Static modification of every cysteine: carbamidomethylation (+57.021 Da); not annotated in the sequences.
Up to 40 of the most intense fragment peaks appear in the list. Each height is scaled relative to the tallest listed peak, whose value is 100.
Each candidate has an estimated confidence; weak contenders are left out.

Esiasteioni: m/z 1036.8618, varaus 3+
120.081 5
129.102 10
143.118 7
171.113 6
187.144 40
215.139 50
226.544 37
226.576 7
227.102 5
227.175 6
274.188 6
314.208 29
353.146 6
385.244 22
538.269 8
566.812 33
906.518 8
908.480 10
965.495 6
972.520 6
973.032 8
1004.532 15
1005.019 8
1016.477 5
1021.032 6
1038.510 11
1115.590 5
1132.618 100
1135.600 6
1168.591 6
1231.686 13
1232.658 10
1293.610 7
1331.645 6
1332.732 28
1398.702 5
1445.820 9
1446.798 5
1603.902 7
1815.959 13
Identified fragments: 538.27 = y4; 906.52 = y7 +VLR; 1132.62 = y9 +PE; 566.81 = y9++; 1231.69 = y10 +V; 1332.73 = y11 +T; 1445.82 = y12 +I; 1603.90 = y14 +GT; 1815.96 = y16 +PD; 908.48 = y16++; 215.14 = b2 +TL; 314.21 = b3 +V; 385.24 = b4 +A; 1293.61 = b11; 129.10 = y1-H2O; 1115.59 = y9-NH3; 1021.03 = y18-NH3++; 187.14 = a2; 143.12 = VA-CO internal; 171.11 = VA internal; 227.10 = PE internal
Potential peptides:
1) TLVAIM(ox)ENYQNPDGTITVPEVLRPYMK - probable
Mods: oxidation on M6 | Formula: C138H222N34O43S2 | Calculated mass: 3107.5671 Da | Precursor mass error: -1.1 ppm | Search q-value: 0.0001 | Protein match: Serine--tRNA ligase (serS, H9U9M1) | Position in protein: 392-418 | Observed mass: 3107.564 Da | Order not fixed by the main ion series: T1-L2, I5-N11, P12-D13, G14-T15, P19-E20, V21-R23, P24-K27

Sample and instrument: The biological material was derived from Fervidobacterium pennivorans DSM 9078. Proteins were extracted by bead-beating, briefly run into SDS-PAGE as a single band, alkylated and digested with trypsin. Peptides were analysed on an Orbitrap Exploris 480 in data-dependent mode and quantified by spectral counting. Sample details: strain: DSM 9078; genome: CP003260. Proteolysis: trypsin. Instrument = Orbitrap Exploris 480.